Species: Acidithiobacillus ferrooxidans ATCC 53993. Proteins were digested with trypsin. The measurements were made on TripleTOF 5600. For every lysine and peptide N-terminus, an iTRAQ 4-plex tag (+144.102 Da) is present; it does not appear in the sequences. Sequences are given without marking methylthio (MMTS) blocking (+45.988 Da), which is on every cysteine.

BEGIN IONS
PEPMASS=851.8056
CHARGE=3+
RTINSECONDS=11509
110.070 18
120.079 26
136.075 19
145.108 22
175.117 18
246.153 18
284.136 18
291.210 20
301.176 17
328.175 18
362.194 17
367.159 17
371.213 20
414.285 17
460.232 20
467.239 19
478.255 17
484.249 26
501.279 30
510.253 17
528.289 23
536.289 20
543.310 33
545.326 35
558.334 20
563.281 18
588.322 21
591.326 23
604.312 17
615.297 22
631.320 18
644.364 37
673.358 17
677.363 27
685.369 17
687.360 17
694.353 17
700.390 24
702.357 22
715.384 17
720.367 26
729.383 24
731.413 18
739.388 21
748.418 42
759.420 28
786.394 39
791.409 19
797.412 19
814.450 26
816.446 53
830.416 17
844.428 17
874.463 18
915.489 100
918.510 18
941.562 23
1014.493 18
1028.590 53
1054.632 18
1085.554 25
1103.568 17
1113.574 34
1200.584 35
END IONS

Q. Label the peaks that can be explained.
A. 175.117 y1; 501.279 y4; 729.383 y6; 786.394 y7; 1014.493 y9; 1085.554 y10; 1200.584 y11; 414.285 b3; 545.326 b4; 759.420 b6; 816.446 b7; 1028.590 b9; 484.249 y4-NH3; 615.297 y5-NH3

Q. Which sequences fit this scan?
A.
1. VLGMVDGVLLLVDAVEGPMPQTR	confident